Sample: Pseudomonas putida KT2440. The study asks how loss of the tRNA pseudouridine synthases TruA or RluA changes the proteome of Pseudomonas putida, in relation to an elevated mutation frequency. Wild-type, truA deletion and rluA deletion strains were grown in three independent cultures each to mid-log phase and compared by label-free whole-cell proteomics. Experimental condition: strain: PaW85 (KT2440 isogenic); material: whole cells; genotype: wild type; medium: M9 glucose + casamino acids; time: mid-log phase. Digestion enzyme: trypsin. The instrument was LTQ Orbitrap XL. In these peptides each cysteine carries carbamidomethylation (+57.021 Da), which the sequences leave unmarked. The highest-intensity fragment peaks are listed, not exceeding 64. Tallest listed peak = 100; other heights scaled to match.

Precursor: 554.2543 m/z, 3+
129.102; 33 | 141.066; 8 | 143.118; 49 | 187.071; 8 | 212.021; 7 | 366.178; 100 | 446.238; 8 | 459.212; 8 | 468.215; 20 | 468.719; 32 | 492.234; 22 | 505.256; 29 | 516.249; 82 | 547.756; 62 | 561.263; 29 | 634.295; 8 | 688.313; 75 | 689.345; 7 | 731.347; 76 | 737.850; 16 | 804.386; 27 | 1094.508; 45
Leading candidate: ADVGSHPEHPEICGR (good, 90%)
PTMs: only the fixed ones | Formula: C68H105N23O24S | Mass error: -0.8 ppm | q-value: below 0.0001 | From protein: Isoleucine--tRNA ligase (ileS, Q88Q92) | Protein positions: 914-928 | Observed mass: 1659.741 Da | Order not fixed by the main ion series: A1-D2, G4-H6, P7-H9, I12-R15
Fragment ions:
187.071 b2
366.178 y6++
459.212 y12+++
492.234 y13+++
505.256 y4
547.756 y9++
634.295 y5
688.313 y12++
731.347 y6
737.850 y13++
1094.508 y9